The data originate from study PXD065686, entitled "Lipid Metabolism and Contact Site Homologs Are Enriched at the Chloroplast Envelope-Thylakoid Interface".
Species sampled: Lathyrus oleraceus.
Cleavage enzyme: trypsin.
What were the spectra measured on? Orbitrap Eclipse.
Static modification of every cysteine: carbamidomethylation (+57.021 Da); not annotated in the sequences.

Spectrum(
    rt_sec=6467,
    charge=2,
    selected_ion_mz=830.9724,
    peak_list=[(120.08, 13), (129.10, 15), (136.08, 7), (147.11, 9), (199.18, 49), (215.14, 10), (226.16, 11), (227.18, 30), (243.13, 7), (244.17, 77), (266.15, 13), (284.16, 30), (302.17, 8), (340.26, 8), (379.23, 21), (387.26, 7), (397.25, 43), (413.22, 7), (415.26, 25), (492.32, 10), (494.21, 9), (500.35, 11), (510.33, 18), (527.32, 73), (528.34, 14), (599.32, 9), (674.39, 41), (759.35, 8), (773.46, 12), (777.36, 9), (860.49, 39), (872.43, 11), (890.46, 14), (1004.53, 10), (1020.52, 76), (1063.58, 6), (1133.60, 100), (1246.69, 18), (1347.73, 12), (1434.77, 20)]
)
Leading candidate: LLSTILCSVFPSVPK, very strong, 99%
Modified residues: only the fixed ones; Precursor mass error: +2.0 ppm; Explained intensity: 86%; Bonds covered: 11 of 14; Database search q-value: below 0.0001; Source protein: Proteasome subunit alpha type-3 (KIW84_011480, A0A9D5BF16); Measured neutral mass: 1659.930 Da; Residues the ladder does not order: P11-V13
Ions assigned:
147.11,y1
244.17,y2
527.32,y5
674.39,y6
773.46,y7
860.49,y8
1020.52,y9
1133.60,y10
1246.69,y11
1347.73,y12
1434.77,y13
227.18,b2
415.26,b4
528.34,b5
129.10,y1-H2O
226.16,y2-H2O
397.25,b4-H2O
510.33,b5-H2O
199.18,a2
387.26,a4
500.35,a5
215.14,int(TI)
266.15,int(PSV-H2O)
284.16,int(PSV)
302.17,int(LST)
494.21,int(CSVF)
120.08,Imm-F